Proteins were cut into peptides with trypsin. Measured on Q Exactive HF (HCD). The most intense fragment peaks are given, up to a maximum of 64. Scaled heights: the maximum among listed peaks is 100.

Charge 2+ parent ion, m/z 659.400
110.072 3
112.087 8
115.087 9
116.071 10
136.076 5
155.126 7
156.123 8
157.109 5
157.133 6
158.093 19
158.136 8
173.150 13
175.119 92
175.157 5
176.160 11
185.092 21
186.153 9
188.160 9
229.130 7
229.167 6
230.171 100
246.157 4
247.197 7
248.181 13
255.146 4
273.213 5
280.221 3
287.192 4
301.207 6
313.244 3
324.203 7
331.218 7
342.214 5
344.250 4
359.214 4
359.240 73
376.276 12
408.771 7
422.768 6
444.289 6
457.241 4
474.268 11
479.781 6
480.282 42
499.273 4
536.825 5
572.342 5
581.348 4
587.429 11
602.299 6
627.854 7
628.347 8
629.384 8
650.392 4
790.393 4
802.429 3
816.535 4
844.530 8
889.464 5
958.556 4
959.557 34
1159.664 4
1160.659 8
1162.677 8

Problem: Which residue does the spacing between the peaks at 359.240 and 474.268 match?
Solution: The difference is 115.028, which corresponds to aspartate (D), residue mass 115.027.

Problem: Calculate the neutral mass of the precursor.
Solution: The neutral mass is 1316.785 Da, from (m/z − 1.00728) × 2.

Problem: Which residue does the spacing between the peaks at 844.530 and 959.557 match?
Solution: A residue mass of 115.027, that of aspartate (D), matches the observed gap of 115.027.

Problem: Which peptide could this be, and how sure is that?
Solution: [+229.1629]-K[+229.1629]QEDLAR
Match confidence: 98%

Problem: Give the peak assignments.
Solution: 230.171 is tag ion, 175.119 is y1+, 359.240 is y3+, 480.282 is b4++, 959.557 is b4+, 158.093 is y1-NH3+, 474.268 is y4+, 587.429 is b1+, 844.530 is b3+, 112.087 is immonium R-NH3, 229.130 is y2-NH3+, 536.825 is b5++, 572.342 is b6++, 157.109 is y1-H2O+, 342.214 is y3-NH3+, 246.157 is y2+, 816.535 is a3+, 650.392 is parent-H2O++, 457.241 is y4-NH3+

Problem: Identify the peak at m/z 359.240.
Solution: That's y3+ at m/z 359.240, in other words the last 3 residues (LAR), charge 1+.

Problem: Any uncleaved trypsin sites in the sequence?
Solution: The sequence shows 1: after K1.

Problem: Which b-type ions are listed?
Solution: b1, b3, b4, b5 and b6.

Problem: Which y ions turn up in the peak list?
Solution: y1, y2, y3 and y4.